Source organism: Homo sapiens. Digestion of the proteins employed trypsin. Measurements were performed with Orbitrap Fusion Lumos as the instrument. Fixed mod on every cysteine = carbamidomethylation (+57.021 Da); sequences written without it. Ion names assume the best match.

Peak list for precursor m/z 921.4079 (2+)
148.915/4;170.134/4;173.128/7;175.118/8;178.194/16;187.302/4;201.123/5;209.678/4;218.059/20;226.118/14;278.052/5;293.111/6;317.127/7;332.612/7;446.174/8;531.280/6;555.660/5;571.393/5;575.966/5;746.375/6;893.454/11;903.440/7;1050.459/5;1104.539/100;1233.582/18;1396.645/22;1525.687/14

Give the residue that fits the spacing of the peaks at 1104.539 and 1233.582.
Spacing 129.043 -> glutamate (E), residue mass 129.043.

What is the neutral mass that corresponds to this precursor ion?
It is 1840.801 Da, since (m/z − 1.00728) × 2 gives that value.

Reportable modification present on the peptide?
No, there is none to report.

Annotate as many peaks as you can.
175.12 → y1
746.38 → y6
1104.54 → y9
1233.58 → y10
1396.65 → y11
1525.69 → y12
218.06 → b2
317.13 → b3
293.11 → internal-EY

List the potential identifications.
1) GCVEYEPNFSQEVQR, 99%

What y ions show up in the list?
y1, y6, y9, y10, y11 and y12.

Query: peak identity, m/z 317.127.
m/z 317.127 is assigned as b3, that is, the first 3 residues (GCV), charge 1+.

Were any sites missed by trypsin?
None.

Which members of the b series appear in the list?
b2 and b3.